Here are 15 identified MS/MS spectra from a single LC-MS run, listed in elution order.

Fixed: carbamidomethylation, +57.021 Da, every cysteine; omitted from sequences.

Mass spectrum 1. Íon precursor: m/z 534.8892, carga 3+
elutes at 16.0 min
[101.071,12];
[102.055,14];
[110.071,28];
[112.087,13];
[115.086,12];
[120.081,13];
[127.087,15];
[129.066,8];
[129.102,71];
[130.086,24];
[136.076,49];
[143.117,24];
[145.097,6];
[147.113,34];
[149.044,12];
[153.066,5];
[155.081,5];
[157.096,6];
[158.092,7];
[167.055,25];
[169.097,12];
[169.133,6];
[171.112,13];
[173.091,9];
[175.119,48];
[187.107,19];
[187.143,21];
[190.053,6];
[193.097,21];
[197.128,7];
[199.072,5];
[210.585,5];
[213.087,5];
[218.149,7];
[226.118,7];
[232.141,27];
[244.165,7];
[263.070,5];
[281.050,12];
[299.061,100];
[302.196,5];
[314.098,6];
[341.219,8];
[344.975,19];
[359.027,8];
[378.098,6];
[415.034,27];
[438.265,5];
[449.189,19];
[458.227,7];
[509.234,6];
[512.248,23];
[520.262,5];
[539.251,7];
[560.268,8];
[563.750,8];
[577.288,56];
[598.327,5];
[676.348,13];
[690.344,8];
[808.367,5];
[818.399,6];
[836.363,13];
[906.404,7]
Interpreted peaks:
mz,ion
112.087,Imm-R-17
129.102,y1-18
130.086,y1-17
136.076,Imm-Y
147.113,y1
199.072,b2-64
263.070,b2
314.098,b3-64
378.098,b3
520.262,y4
560.268,y5-17
563.750,y10(2+)
577.288,y5
676.348,y6
906.404,y8
What it could be:
1. M[Oxidation]DDVGYDDVGGCRK	99%
Formula: C63H99N19O26S2
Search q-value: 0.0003
Protein: Cell division cycle protein 48 (hCdc48, B5Y3R0)

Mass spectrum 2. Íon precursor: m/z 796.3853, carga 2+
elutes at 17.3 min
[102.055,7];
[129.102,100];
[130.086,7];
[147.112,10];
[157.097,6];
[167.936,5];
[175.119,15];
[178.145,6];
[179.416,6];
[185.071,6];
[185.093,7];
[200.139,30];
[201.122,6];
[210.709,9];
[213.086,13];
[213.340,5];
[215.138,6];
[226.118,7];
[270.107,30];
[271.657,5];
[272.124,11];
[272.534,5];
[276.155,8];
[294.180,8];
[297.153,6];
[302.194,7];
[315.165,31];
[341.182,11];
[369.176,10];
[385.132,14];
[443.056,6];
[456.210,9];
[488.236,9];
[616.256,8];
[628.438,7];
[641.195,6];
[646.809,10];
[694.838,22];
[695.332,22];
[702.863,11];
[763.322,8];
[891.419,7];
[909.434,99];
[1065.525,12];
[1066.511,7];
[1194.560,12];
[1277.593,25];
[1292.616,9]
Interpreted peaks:
mz,ion
102.055,Imm-E
129.102,y1-18
130.086,y1-17
147.112,y1
200.139,b2
270.107,int PDG
272.124,int DGV
294.180,y2
297.153,b3-18
315.165,b3
341.182,int KDP
369.176,int PDGV
385.132,int DPDG
456.210,int KDPD
616.256,int PSSSQE
891.419,y8-18
909.434,y8
1065.525,y10
1277.593,y12
What it could be:
1. AKDPDGVPSSSQEFK	90%
Formula: C68H106N18O26
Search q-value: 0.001
Protein: EndoU domain-containing protein (PHATRDRAFT_2819, B7GDM2)

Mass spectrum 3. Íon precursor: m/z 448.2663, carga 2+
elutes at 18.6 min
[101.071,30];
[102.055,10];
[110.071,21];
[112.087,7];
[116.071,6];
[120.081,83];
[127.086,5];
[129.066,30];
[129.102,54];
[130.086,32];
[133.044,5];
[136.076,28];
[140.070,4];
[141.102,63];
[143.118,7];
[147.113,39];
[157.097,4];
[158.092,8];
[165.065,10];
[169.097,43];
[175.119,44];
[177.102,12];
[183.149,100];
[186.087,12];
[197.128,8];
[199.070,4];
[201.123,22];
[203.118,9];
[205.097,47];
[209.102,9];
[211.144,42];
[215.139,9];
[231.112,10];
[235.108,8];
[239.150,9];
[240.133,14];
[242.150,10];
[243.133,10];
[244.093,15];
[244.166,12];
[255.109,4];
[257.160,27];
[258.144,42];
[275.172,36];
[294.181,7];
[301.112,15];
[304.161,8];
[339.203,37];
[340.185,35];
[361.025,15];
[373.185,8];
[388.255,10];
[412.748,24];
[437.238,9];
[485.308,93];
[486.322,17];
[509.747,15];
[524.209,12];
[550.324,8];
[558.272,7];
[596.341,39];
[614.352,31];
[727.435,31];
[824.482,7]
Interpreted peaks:
mz,ion
101.071,Imm-Q
102.055,Imm-E
129.102,y1-18
130.086,y1-17
141.102,a2
147.113,y1
169.097,b2
257.160,y2-18
258.144,y2-17
275.172,y2
339.203,int PIQ
340.185,int PIE
388.255,y3
412.748,y7(2+)
437.238,int PIEP
485.308,y4
550.324,int PIEPI
596.341,y5-18
614.352,y5
727.435,y6
824.482,y7
What it could be:
1. APIEPIQK	99%
Formula: C41H70N10O12
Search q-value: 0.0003
Protein: Isochorismatase-like domain-containing protein (PTTT1_LOCUS46087, A0A8J9TCG9)

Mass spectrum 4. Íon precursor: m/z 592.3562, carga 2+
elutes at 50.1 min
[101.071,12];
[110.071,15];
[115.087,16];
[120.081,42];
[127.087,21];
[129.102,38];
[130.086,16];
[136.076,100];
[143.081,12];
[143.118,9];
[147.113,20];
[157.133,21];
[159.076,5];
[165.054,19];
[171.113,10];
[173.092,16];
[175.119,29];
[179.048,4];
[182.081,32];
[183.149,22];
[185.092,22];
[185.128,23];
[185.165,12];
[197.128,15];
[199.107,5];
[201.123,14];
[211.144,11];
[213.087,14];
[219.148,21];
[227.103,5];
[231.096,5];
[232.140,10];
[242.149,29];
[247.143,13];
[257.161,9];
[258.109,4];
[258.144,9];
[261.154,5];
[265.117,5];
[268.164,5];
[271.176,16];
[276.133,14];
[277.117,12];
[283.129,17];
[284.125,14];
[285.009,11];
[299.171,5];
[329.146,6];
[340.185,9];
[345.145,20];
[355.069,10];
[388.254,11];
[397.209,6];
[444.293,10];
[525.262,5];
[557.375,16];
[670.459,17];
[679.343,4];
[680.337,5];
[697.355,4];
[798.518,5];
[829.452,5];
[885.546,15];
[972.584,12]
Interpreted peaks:
mz,ion
101.071,Imm-Q
115.087,a2
129.102,y1-18
130.086,y1-17
143.081,b2
147.113,y1
242.149,b3
257.161,y2-18
258.144,y2-17
388.254,y3
What it could be:
1. AAVLQEAILQK	90%
Formula: C53H94N14O16
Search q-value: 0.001
Protein: E3 ubiquitin protein ligase (PHATRDRAFT_50465, B7GE72)
Likely interfering peptide: DPSSQIILVGR, 2+, precursor 592.84. Ions: y1 175.119, b2 213.087, y2 232.140, y4 444.293, y5 557.375, y6 670.459, y7 798.518, y8 885.546, y9 972.584

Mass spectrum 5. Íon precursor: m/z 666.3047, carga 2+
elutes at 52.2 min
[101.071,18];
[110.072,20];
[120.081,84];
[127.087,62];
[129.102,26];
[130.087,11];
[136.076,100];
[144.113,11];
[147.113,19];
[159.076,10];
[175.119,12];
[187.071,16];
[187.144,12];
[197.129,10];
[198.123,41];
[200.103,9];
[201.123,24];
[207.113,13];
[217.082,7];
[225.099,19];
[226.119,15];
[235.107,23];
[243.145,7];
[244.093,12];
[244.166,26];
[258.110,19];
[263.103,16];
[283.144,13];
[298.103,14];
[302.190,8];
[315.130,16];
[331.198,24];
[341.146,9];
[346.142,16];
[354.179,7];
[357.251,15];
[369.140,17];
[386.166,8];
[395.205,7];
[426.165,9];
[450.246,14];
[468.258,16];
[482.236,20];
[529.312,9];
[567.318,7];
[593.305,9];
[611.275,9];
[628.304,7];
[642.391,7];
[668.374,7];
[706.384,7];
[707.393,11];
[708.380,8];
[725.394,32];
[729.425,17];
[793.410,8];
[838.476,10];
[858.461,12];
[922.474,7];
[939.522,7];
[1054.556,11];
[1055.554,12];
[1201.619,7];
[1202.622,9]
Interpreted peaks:
mz,ion
120.081,Imm-F
175.119,y1
235.107,a2
263.103,b2
346.142,b3-64
529.312,y5-64
593.305,y5
642.391,y6-64
706.384,y6
729.425,y7-64
793.410,y7
858.461,y8-64
922.474,y8
What it could be:
1. DFM[Oxidation]ESLTGM[Oxidation]IR	99%
Formula: C55H90N14O20S2
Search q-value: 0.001
Protein: Uncharacterized protein (PTTT1_LOCUS40719, A0A8J9SDX5)

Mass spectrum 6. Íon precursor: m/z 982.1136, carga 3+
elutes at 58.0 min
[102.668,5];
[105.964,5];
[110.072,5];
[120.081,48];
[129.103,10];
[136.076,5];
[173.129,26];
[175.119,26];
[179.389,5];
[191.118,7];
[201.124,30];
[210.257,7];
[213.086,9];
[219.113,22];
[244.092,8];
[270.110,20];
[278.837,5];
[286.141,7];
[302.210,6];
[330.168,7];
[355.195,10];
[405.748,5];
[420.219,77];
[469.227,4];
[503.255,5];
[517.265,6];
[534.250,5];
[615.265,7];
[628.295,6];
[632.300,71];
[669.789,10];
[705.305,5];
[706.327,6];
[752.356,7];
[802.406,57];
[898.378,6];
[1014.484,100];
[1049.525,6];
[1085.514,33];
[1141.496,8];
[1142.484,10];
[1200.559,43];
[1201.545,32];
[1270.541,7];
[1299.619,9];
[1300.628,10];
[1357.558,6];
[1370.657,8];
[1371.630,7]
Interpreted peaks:
mz,ion
110.072,Imm-H
120.081,Imm-F
173.129,a2
175.119,y1
191.118,int AF-28
201.124,b2
213.086,int PD
219.113,int AF
244.092,int DQ
270.110,int PDG
286.141,int EVG
330.168,b3
420.219,y4
632.300,y6
669.789,b13-18(2+)
705.305,b14-18(2+)
802.406,y8
1014.484,y10
1085.514,y11
1141.496,b11
1200.559,y12
1299.619,y13
1300.628,y13 iso1
1370.657,y14
What it could be:
1. SIEVGHQM[Oxidation]GADQSAFAVDAPDGLPDGSTR	90%
Formula: C122H190N36O47S
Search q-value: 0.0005
Protein: Uncharacterized protein (PHATRDRAFT_bd1693, B7S462)

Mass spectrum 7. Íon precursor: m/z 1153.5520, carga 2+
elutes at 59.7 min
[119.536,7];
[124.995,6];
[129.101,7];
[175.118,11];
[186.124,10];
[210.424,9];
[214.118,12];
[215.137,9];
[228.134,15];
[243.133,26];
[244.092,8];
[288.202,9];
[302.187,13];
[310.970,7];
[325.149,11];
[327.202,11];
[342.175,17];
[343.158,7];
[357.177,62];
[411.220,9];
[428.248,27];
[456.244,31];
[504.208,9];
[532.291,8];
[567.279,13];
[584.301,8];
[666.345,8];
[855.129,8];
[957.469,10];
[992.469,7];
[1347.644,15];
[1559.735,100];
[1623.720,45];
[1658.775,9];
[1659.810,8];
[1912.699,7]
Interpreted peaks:
mz,ion
175.118,y1
215.137,a2
243.133,b2
288.202,y2
325.149,int ENV-18
327.202,int VQV
342.175,int NVQ
343.158,int ENV
357.177,b3
428.248,a4
456.244,b4
504.208,int PDYQ
567.279,b5-17
584.301,b5
666.345,b6-17
1347.644,y11-64
1559.735,y13-64
1623.720,y13
What it could be:
1. LENVQVPDYQVEEQM[Oxidation]EAIR	90%
Formula: C98H156N26O36S
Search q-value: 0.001
Protein: Trigger factor C-terminal domain-containing protein (PTTT1_LOCUS6190, A0A8J9RZG7)

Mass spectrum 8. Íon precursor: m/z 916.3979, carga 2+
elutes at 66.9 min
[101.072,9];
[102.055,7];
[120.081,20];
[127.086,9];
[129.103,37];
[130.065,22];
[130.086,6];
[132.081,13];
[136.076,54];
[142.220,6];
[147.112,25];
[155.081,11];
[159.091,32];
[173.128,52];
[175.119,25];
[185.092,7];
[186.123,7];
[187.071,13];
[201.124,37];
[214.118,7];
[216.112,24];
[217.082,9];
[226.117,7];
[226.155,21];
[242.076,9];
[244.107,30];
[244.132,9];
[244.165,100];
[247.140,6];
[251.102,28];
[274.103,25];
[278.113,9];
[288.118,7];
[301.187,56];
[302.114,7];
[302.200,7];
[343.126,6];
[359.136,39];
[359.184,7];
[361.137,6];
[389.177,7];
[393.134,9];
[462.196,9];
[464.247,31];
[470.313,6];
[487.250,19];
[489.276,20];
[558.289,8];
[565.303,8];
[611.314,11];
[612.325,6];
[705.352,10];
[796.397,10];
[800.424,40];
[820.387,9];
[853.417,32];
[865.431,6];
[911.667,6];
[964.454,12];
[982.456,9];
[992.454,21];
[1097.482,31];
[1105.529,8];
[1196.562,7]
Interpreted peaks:
mz,ion
102.055,Imm-E
120.081,Imm-F
127.086,int GP-28
129.103,y1-18
130.086,y1-17
136.076,Imm-Y
147.112,y1
155.081,int GP
159.091,Imm-W
186.123,int NV-28
187.071,int EG
214.118,int NV
216.112,a2
226.155,y2-18
244.107,b2
244.165,y2
278.113,int YN
301.187,y3
302.114,int WD
359.136,b3
464.247,y4
611.314,y5
796.397,y8
853.417,y9
964.454,y10-18
982.456,y10
1097.482,y11
1196.562,y12
What it could be:
1. GWDYNVDEGGGAFYGPK	99%
Formula: C84H110N20O27
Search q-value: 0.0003
Protein: threonine--tRNA ligase (PHATR_33493, B5Y5F7)
Likely interfering peptide: SLSGESYLATDFAGADPK, 2+, precursor 914.93. Ions: b2 201.124, y5 487.250, y6 558.289, y7 705.352, y8 820.387

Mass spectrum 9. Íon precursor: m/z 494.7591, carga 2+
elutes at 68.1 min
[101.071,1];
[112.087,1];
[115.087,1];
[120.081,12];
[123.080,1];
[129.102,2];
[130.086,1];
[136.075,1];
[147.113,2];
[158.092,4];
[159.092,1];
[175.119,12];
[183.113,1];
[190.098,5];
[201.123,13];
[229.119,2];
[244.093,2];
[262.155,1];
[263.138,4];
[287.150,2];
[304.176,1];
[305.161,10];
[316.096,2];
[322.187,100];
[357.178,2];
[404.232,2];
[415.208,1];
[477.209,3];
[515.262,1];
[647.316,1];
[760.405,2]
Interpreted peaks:
mz,ion
101.071,Imm-Q
129.102,y1-18
130.086,y1-17
147.113,y1
159.092,Imm-W
201.123,a2
229.119,b2
404.232,y3
515.262,y4-17
647.316,y5
760.405,y6
What it could be:
1. DLLDQWAK	90%
Formula: C45H69N11O14
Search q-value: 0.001
Protein: cytochrome-b5 reductase (PTTT1_LOCUS42549, A0A8J9TCR6)

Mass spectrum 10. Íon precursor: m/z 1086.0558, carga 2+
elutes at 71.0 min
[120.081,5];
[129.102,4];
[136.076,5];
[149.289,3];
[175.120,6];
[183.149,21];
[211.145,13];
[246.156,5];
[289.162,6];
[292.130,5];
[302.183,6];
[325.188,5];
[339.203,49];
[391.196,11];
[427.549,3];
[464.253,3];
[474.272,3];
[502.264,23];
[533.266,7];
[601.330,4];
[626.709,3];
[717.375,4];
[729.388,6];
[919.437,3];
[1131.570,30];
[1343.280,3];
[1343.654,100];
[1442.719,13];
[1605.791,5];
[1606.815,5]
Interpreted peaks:
mz,ion
136.076,Imm-Y
175.120,y1
183.149,int IP-28
211.145,int IP
246.156,y2
292.130,int QY
325.188,b4
339.203,int PIQ
391.196,int QYV
502.264,int PIQY
533.266,y5
601.330,int PIQYV
717.375,y7
729.388,b7
1131.570,y12
1343.654,y14
1442.719,y15
1605.791,y16
What it could be:
1. GGIPIQYVPDGSGNVAIASEAR	90%
Formula: C94H151N27O32
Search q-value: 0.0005
Protein: Succinyl-CoA:3-ketoacid-coenzyme A transferase (SKT1, B7GB91)

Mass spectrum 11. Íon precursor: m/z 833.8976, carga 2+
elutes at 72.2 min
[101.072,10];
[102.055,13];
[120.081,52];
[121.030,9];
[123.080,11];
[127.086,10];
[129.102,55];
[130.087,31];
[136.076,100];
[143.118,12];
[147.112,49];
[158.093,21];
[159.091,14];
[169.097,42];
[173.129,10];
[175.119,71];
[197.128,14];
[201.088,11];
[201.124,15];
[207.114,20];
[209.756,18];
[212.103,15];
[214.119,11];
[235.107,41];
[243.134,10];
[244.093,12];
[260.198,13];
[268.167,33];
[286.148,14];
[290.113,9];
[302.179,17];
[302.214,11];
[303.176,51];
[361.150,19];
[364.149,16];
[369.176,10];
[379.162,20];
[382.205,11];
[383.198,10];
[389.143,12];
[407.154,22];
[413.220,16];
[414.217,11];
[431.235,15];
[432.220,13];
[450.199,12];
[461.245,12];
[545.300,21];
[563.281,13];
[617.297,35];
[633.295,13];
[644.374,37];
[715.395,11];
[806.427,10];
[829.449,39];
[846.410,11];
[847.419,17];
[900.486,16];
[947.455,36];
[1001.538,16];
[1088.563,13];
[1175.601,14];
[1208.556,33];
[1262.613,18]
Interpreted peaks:
mz,ion
101.072,Imm-Q
102.055,Imm-E
120.081,Imm-F
158.093,y1-17
175.119,y1
214.119,int VGG
286.148,y3-17
303.176,y3
414.217,y4-17
431.235,y4
617.297,y6
846.410,y8
947.455,y9
1208.556,y12
What it could be:
1. [Gln->pyro-Glu]-QFTVGGFTTQGEQGAR	90%
Formula: C72H107N21O25
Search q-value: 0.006
Protein: Translocator of the inner chloroplast envelope membrane 110k (Tic110, B7GEF3)

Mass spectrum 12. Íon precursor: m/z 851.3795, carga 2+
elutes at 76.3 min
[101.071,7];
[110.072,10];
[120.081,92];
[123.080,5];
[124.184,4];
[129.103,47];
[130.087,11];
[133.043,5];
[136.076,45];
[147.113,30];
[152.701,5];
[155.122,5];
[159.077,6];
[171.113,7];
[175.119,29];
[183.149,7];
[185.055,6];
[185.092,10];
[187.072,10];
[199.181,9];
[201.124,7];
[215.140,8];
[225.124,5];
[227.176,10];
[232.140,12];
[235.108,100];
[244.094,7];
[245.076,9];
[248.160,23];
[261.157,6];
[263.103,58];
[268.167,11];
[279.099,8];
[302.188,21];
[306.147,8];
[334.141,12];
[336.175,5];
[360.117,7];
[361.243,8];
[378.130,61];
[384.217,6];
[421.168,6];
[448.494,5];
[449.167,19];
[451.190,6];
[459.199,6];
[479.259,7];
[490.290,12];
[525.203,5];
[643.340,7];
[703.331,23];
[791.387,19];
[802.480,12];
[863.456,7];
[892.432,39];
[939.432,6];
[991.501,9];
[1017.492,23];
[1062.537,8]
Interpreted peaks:
mz,ion
120.081,Imm-F
129.103,y1-18
130.087,y1-17
147.113,y1
159.077,int TG
171.113,int AV
187.072,int DA
201.124,int VT
215.140,int IT
235.108,a2
245.076,int ED
248.160,y2
263.103,b2
334.141,int FDA
360.117,b3-18
361.243,y3
378.130,b3
449.167,int DFDA
490.290,y4
525.203,b4
791.387,y7
892.432,y8
991.501,y9
1062.537,y10
What it could be:
1. DFDFDAVTGEDEITK	99%
Formula: C74H108N16O30
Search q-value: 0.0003
Protein: phosphoribosylaminoimidazolesuccinocarboxamide synthase (PHATRDRAFT_56630, B7FS23)

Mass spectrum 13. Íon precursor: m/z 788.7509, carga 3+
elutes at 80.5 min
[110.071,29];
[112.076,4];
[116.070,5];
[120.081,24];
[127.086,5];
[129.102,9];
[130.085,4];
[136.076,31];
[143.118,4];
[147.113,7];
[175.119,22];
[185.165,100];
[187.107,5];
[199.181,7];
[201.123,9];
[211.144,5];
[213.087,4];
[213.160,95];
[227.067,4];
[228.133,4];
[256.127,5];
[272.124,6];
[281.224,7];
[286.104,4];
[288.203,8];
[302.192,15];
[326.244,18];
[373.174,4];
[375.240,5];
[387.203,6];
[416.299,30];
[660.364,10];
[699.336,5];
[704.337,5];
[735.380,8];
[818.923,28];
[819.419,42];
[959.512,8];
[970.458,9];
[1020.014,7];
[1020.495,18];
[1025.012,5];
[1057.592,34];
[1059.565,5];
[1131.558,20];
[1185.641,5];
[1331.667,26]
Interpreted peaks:
mz,ion
110.071,Imm-H
129.102,y1-18
130.085,y1-17
147.113,y1
185.165,a2
187.107,int VS
201.123,int SL
213.087,int DP
213.160,b2
326.244,b3
373.174,int SLGD
416.299,y3
660.364,y5
818.923,y15(2+)
819.419,y15(2+) iso1
959.512,y8
970.458,y18(2+)
1020.014,y19(2+)
1131.558,y10
1331.667,y12
What it could be:
1. VLIVSTDPAHSLGDALDEDLRK	90%
Formula: C102H170N28O36
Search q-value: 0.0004
Protein: AAA+ ATPase domain-containing protein (PTTT1_LOCUS27488, A0A8J9T7K3)

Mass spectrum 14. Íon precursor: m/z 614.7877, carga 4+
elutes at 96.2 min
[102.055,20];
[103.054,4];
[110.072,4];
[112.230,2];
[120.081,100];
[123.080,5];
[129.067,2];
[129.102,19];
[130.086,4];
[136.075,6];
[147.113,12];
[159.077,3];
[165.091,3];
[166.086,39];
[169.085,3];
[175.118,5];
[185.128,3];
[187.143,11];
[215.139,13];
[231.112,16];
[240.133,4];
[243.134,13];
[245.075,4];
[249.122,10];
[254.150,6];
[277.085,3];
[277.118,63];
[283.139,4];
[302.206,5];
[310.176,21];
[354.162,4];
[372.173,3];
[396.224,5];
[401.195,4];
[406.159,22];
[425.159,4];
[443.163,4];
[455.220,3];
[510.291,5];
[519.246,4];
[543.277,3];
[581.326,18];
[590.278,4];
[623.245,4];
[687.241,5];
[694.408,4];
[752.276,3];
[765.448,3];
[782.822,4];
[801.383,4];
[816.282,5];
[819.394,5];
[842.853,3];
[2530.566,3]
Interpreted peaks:
mz,ion
102.055,Imm-E
110.072,Imm-H
120.081,Imm-F
129.102,y1-18
130.086,y1-17
136.075,Imm-Y
147.113,y1
310.176,y2
425.159,b4-18
443.163,b4
510.291,y4
581.326,y5
687.241,b6
694.408,y6
765.448,y7
816.282,b7
What it could be:
1. HGM[Oxidation]TEDEFDEKLDQAIASIYK	90%
Formula: C106H162N26O39S
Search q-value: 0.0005
Protein: fructose-bisphosphate aldolase (Fba4, B7FRC1)

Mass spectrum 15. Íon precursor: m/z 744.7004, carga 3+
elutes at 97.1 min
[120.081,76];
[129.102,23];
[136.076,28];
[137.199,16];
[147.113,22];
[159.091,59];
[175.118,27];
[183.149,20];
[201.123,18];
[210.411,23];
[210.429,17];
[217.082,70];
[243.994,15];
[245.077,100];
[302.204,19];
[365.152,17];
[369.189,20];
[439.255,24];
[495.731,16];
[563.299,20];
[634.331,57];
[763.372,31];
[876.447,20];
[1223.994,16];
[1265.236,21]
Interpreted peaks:
mz,ion
136.076,Imm-Y
175.118,y1
217.082,a2
245.077,b2
439.255,int EVPI
563.299,y5
634.331,y6
763.372,y7
876.447,y8
What it could be:
1. DEVPILDLM[Oxidation]ENAIEAGPAYR	90%
Formula: C97H154N24O34S
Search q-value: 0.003
Protein: Superoxide dismutase (PTTT1_LOCUS13902, A0A8J9S3M0)

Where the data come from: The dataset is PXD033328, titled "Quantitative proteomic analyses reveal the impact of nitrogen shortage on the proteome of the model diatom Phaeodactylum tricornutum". The sample comes from Phaeodactylum tricornutum. Recorded for this sample: strain: Pt1 CCMP2561; material: cells; time: 7 days. The proteins had been digested by trypsin. The fragmentation method was HCD, and the measurements were made on Q Exactive HF.